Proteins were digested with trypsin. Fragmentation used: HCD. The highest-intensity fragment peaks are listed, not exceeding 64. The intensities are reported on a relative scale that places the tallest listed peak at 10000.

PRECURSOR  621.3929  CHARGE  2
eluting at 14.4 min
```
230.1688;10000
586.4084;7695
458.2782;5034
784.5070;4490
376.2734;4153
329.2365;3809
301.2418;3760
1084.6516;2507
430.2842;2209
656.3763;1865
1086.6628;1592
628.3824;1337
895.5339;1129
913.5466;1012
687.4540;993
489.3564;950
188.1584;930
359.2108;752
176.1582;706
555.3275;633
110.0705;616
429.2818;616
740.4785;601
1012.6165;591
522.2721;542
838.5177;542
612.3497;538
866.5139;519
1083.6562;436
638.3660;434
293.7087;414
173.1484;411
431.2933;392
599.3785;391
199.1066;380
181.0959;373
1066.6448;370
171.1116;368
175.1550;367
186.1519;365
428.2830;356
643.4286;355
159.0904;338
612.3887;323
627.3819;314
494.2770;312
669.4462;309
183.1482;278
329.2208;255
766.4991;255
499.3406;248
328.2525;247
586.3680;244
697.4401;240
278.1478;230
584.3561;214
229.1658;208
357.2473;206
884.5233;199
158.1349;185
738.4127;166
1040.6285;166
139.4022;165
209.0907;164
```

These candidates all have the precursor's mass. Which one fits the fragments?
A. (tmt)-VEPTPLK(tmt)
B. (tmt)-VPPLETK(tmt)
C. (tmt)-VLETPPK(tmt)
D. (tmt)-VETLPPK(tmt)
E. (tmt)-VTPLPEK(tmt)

A

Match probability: 0.99
Fragment matches: int(PT-CO) at 171.1116; int(PT-H2O) at 181.0959; int(PT) at 199.1066; intact tag at 230.1688; a1 at 301.2418; b1 at 329.2365; y1 at 376.2734; a2 at 430.2842; b2 at 458.2782; y2 at 489.3564; b3 at 555.3275; y3 at 586.4084; precursor-H2O 2+ at 612.3887; a4 at 628.3824; b4-H2O at 638.3660; b4 at 656.3763; y4-H2O at 669.4462; y4 at 687.4540; y5-H2O at 766.4991; y5 at 784.5070; a6 at 838.5177; b6 at 866.5139; y6-H2O at 895.5339; y6 at 913.5466